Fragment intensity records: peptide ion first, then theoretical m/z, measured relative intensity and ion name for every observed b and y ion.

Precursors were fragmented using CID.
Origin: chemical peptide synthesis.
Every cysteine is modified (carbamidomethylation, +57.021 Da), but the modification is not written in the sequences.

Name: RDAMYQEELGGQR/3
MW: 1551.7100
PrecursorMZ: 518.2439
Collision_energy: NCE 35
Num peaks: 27
175.119 3 y1
265.656 4 y5^2+
303.178 2 y2
319.142 2 b5^2+
330.177 2 y6^2+
343.172 2 b3
360.199 20 y3
383.171 8 b6^2+
394.698 4 y7^2+
417.220 83 y4
447.692 17 b7^2+
458.728 4 y8^2+
474.213 13 b4
512.214 23 b8^2+
530.305 20 y5
540.259 3 y9^2+
568.756 100 b9^2+
597.266 21 b10^2+
605.780 2 y10^2+
625.777 4 b11^2+
637.276 8 b5
659.347 12 y6
689.806 5 b12^2+
765.335 6 b6
788.390 8 y7
894.377 2 b7
1023.420 7 b8

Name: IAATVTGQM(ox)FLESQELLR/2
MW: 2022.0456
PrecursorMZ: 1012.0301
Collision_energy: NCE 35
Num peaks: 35
288.203 3 y2
357.213 7 b4
401.287 13 y3
456.282 11 b5
530.330 23 y4
557.329 7 b6
614.351 10 b7
641.329 6 y10^2+
658.388 18 y5
705.358 7 y11^2+
733.869 7 y12^2+
742.409 6 b8
745.420 100 y6
784.393 21 y13^2+
833.927 9 y14^2+
874.463 85 y7
884.451 28 y15^2+
889.445 22 b9
919.969 26 y16^2+
955.488 18 y17^2+
987.547 42 y8
1036.513 7 b10
1134.615 48 y9
1149.597 13 b11
1278.640 37 b12
1281.651 49 y10
1365.672 5 b13
1409.709 13 y11
1466.731 38 y12
1493.730 6 b14
1567.778 85 y13
1622.773 7 b15
1666.847 9 y14
1735.857 4 b16
1848.941 13 b17

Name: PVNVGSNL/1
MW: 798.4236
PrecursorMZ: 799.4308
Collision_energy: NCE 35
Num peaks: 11
246.145 3 y2
311.171 79 b3
333.177 3 y3
390.198 20 y4
410.240 93 b4
467.261 22 b5
489.267 52 y5
554.293 38 b6
603.310 100 y6
668.336 84 b7
702.378 9 y7

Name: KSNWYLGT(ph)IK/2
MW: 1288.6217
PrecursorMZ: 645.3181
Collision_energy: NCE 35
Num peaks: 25
216.134 7 b2
260.197 39 y2
306.162 2 y5^2+
330.177 6 b3
340.164 11 b5^2+
387.694 8 y6^2+
396.706 7 b6^2+
425.216 10 b7^2+
441.211 9 y3
480.733 66 y7^2+
498.232 100 y4
516.257 66 b4
537.755 51 y8^2+
572.265 23 b9^2+
581.271 39 y9^2+
611.316 50 y5
679.320 23 b5
774.380 54 y6
792.404 47 b6
849.425 25 b7
960.459 24 y7
1030.439 15 b8
1074.502 27 y8
1143.523 32 b9
1161.534 55 y9

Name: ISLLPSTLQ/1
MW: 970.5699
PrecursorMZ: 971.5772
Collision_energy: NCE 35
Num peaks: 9
427.292 2 b4
524.344 2 b5
545.293 100 y5
611.376 3 b6
658.377 19 y6
712.424 18 b7
771.461 10 y7
825.508 48 b8
858.493 2 y8